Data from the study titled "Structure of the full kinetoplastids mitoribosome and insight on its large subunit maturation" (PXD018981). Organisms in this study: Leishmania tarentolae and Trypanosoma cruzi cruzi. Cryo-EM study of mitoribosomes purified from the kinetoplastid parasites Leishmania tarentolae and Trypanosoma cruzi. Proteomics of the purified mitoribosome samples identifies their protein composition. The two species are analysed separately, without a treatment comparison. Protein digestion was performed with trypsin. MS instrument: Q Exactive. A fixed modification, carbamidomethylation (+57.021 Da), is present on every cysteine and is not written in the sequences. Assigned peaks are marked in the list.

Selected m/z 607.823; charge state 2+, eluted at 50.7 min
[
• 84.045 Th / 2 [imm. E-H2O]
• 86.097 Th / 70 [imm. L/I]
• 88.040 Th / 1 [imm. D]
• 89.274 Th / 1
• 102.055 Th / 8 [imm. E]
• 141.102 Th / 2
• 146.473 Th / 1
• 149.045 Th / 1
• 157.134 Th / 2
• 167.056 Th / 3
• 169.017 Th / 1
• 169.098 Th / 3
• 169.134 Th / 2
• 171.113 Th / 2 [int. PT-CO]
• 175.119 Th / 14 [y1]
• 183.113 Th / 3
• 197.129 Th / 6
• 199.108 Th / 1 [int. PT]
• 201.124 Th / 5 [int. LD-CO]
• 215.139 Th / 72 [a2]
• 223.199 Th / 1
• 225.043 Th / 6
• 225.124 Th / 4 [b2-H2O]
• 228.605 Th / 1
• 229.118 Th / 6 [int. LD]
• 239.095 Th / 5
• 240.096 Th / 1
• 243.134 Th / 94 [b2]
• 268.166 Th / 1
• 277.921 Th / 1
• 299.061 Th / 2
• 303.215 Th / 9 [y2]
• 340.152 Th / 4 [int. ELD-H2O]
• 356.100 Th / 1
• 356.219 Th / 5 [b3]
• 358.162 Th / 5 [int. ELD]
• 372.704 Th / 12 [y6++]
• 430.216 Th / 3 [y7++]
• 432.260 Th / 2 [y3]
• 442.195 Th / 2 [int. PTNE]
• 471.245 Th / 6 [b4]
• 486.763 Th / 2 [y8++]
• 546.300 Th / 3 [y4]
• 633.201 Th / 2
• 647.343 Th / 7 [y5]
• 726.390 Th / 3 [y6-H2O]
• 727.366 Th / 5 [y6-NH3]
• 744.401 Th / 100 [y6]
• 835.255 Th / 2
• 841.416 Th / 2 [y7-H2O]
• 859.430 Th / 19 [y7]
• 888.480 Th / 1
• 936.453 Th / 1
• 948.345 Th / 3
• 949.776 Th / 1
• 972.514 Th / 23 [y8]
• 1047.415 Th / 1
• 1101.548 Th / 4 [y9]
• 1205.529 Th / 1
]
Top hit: LELDPTNEKR 99%
Monoisotopic mass: 1213.6303 Da; Cleavages seen: 9 of 9; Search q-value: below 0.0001; Precursor neutral mass: 1213.631 Da